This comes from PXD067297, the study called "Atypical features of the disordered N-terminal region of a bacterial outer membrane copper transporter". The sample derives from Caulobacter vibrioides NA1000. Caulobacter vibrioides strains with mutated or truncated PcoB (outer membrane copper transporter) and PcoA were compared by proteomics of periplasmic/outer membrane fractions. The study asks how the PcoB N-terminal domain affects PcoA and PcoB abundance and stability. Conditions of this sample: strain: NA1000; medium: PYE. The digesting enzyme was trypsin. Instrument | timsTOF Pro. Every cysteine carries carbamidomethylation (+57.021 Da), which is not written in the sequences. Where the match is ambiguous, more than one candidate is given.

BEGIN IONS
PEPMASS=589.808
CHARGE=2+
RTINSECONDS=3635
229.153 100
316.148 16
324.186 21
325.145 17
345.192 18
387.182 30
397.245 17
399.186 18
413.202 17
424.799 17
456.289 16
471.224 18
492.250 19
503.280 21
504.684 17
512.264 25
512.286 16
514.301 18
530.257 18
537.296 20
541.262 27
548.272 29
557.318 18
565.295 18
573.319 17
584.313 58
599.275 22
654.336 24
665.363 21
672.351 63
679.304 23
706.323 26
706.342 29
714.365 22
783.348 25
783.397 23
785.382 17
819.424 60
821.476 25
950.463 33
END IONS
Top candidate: ASLDTLAFMPL (60%); other (40%)
Observed mass: 1177.601 Da
Assignments: 229.153: y2, 387.182: b4, 672.351: b7, 819.424: b8, 950.463: b9, 654.336: b7-H2O, 316.148: internal SLD